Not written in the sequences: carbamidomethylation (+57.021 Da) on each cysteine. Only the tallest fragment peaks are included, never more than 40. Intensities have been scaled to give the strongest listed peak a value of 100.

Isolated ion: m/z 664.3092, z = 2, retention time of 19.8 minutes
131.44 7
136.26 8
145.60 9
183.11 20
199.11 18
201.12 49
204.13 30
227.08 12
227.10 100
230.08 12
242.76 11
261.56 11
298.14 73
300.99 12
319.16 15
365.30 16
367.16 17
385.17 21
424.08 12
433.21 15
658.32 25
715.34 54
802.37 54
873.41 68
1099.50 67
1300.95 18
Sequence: EVPEASGPQNDGK [99%]
Elemental formula: C54H86N16O23
Calculated mass: 1326.6052 Da
Measured neutral mass: 1326.604 Da
Marked peaks: y2 (204.13); y3 (319.16); y4 (433.21); y6 (658.32); y7 (715.34); y8 (802.37); y9 (873.41); y11 (1099.50); a2 (201.12); PE-CO internal (199.11); PE internal (227.10); PEA internal (298.14); PEAS internal (385.17)

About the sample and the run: The sample was obtained from Homo sapiens. The fragments were produced by HCD.